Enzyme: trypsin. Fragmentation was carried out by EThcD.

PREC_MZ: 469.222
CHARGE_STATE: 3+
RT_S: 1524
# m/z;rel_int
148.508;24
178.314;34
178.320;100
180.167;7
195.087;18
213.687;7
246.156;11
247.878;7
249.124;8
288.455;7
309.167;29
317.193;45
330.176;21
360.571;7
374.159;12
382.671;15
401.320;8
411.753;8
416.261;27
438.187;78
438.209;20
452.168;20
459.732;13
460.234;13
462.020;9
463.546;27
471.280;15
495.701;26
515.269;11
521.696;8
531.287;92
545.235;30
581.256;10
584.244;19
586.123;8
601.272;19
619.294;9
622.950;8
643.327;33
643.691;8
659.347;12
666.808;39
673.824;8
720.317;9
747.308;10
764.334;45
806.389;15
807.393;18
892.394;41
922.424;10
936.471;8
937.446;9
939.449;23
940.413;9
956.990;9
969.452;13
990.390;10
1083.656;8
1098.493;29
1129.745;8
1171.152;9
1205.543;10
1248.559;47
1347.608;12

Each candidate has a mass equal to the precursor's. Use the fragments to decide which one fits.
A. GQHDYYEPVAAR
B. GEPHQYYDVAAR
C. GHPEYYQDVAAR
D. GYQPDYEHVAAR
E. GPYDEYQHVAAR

Answer: C
Matched b, y, c and z ion counts: 8 for A, 14 for B, 27 for C, 8 for D and 8 for E.

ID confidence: 0.99
Annotation: b2 195.087; y2 246.156; c3 309.167; y3 317.193; y6++ 330.176; b6++ 374.159; c6++ 382.671; y4 416.261; b7++ 438.187; c4 438.209; precursor-NH3+++ 463.546; b8++ 495.701; z5 515.269; y5 531.287; b9++ 545.235; b5 584.244; c5 601.272; z6 643.327; y6 659.347; z11++ 666.808; b6 747.308; c6 764.334; z7 806.389; z7+H 807.393; c7 892.394; z8 969.452; b8 990.390; z9 1098.493; c11 1248.559